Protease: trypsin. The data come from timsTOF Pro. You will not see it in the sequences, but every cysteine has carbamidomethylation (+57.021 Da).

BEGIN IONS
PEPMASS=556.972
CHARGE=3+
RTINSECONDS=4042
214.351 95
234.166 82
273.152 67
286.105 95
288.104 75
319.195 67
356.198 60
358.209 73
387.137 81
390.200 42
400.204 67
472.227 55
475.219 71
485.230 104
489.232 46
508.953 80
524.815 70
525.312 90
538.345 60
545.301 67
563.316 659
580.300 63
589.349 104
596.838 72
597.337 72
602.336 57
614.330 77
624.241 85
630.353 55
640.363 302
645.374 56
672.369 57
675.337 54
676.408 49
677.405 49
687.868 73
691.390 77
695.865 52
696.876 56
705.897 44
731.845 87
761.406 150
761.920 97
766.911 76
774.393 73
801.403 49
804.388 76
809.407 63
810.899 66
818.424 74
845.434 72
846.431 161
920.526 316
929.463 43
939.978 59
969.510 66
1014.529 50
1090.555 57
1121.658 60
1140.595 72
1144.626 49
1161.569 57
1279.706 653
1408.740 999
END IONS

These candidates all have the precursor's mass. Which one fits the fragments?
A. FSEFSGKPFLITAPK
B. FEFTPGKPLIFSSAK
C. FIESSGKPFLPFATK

C, which is FIESSGKPFLPFATK. The b and y ions that match come to 1 for A, 1 for B and 12 for C.

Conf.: 99%
Ion assignments: [(319.195, "y3"), (563.316, "y5"), (676.408, "y6"), (920.526, "y8"), (524.815, "y9 2+"), (596.838, "y11 2+"), (1279.706, "y12"), (640.363, "y12 2+"), (1408.740, "y13"), (761.406, "y14 2+"), (390.200, "b3"), (846.431, "b8"), (545.301, "y5-H2O"), (273.152, "y5-H2O 2+"), (695.865, "y13-H2O 2+"), (358.209, "int PFL"), (525.312, "y9 2+ M+1"), (597.337, "y11 2+ M+1")]